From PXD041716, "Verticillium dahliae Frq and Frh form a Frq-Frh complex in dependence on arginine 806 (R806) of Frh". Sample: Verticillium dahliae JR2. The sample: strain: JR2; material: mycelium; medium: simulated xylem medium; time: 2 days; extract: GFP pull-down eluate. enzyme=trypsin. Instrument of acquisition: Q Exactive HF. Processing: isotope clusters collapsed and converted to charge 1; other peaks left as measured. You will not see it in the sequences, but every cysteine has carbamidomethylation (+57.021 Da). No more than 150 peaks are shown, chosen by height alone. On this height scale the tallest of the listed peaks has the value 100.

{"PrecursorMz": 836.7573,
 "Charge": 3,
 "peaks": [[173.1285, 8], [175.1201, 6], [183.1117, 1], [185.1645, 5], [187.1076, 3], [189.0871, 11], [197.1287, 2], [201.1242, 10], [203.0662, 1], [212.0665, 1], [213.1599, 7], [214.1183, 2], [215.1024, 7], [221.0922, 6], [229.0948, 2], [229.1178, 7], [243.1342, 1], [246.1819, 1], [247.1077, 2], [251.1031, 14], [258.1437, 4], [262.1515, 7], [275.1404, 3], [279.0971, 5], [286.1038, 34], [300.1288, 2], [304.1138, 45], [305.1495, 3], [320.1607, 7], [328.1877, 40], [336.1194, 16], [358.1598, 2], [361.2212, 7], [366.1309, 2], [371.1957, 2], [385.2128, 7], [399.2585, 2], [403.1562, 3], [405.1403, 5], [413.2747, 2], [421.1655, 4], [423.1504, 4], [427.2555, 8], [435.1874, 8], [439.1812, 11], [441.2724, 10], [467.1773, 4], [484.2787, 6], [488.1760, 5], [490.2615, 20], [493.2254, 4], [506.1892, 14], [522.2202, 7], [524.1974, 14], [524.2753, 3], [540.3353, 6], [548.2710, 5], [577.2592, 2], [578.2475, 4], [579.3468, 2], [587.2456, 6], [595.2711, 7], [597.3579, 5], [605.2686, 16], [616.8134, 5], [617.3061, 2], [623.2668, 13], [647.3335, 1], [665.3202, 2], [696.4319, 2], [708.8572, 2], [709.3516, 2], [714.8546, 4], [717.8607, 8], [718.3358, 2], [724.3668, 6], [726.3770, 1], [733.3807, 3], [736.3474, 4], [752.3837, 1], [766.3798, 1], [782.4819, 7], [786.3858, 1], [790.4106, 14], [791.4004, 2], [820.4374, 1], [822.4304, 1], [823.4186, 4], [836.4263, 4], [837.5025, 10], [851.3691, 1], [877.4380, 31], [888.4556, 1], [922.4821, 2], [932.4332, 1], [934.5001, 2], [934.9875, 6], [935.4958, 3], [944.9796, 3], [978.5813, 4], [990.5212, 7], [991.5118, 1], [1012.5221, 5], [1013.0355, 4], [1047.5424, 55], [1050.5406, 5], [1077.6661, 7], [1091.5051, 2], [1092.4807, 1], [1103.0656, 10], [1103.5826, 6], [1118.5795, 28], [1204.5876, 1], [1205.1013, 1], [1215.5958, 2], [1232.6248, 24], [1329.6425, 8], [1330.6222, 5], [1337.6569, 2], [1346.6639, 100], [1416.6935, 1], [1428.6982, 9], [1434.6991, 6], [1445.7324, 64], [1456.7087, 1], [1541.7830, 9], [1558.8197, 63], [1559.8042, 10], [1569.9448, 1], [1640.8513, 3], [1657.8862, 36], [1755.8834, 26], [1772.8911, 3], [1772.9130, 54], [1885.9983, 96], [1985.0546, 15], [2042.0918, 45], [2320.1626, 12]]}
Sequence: TSDYGVLDVLVNNAGISGKDEVSR
Posterior probability: 99%
Also possible: none
Mods: none
Explained intensity: 82%
Bond coverage: 21 of 23
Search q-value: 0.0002
Protein match: Short chain dehydrogenase (BJF96_g10302, A0AA45AH17)
Residues: 81-104
Organism: Verticillium dahliae
Neutral mass: 2507.250 Da
Specificity: one end was not made by the enzyme
Residues whose order the peaks leave open: T1-S2, K19-D20
Annotation: internal IS-CO (173.1285), y1 (175.1201), internal IS-H2O (183.1117), internal VL-CO (185.1645), internal VS (187.1076), b2 (189.0871), internal IS (201.1242), internal SD (203.0662), internal VL (213.1599), internal VN (214.1183), internal DV (215.1024), internal YG (221.0922), internal NN (229.0948), internal LD (229.1178), internal DY-CO (251.1031), internal GIS (258.1437), y2 (262.1515), internal DY (279.0971), b3-H2O (286.1038), internal NNA (300.1288), b3 (304.1138), internal YGV (320.1607), internal VLD (328.1877), internal DYG (336.1194), y3 (361.2212), internal SDY (366.1309), internal SDYG (423.1504), internal VLDV (427.2555), internal DYGV (435.1874), a4 (439.1812), internal LDVL (441.2724), b4 (467.1773), y4 (490.2615), b5-H2O (506.1892), b5 (524.1974), y10++ (524.2753), a6 (595.2711), y12++ (616.8134), b6 (623.2668), y13-NH3++ (665.3202), y14-NH3++ (714.8546), b7-H2O (718.3358), y6 (733.3807), b7 (736.3474), y7 (790.4106), y16-H2O++ (820.4374), y8 (877.4380), b9-H2O (932.4332), y18-H2O++ (934.5001), y18-NH3++ (934.9875), y18-NH3++ isotope (935.4958), y9 (990.5212), y10 (1047.5424), y11 (1118.5795), y12-NH3 (1215.5958), y12 (1232.6248), y13-NH3 (1329.6425), y13 (1346.6639), y14-NH3 (1428.6982), y14 (1445.7324), y15-NH3 (1541.7830), y15 (1558.8197), y16-NH3 (1640.8513), y16 (1657.8862), y17-NH3 (1755.8834), y17 (1772.9130), y18 (1885.9983), y19 (1985.0546), y20 (2042.0918), y22 (2320.1626)